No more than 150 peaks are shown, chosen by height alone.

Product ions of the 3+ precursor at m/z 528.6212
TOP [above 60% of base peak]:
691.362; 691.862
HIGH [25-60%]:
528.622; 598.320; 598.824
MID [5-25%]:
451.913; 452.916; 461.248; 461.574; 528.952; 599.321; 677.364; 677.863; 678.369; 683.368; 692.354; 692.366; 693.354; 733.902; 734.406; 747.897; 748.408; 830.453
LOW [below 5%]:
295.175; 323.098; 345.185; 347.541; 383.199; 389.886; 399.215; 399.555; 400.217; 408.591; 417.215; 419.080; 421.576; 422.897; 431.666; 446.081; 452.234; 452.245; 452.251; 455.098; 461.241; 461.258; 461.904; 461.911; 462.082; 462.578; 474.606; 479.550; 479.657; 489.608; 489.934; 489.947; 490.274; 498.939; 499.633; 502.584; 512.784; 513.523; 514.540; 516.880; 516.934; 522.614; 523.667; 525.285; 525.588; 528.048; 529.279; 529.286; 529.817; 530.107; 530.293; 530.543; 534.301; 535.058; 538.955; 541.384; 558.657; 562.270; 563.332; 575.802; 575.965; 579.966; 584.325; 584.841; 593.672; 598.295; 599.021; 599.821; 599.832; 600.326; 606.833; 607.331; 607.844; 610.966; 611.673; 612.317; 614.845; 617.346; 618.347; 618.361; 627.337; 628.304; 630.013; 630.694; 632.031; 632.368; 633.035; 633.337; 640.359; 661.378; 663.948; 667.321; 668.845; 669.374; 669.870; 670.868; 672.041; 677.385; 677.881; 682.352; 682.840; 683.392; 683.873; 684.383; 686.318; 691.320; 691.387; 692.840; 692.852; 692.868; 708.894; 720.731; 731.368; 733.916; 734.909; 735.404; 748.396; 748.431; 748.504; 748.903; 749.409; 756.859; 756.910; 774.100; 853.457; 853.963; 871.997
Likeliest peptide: PRYTVHVRGEWLA - firm
Modifications: none | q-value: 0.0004 | Protein's organism: Mus musculus | Precursor neutral mass: 1582.842 Da | Residues the ladder does not order: P1-Y3, T4-V5, R8-E10
Labelled peaks:
b11++	691.362
b11++ iso1	691.862
b10++	598.320
b10++ iso1	598.824
p+++	528.622
b12++	747.897
p+++ iso1	528.952
b11++ iso2	692.366
y7	830.453
b10++ iso2	599.321
y10++	584.325
b12++ iso1	748.396
b3-H2O	399.215
p-H2O+++	522.614
b11++ iso3	692.868
b10++ iso3	599.821
b11-NH3++	682.840
b5	617.346
b7	853.457
b11-H2O++	682.352
p+++ iso2	529.286
y10-NH3++	575.802
b9-NH3++	525.285

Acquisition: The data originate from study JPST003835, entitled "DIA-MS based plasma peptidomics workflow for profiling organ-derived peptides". The analysed material came from Mus musculus. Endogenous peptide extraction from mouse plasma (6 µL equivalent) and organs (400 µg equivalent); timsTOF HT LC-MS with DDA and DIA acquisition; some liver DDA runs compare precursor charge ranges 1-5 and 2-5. Enzyme field: none; sample not digested. Instrument for these spectra: timsTOF HT.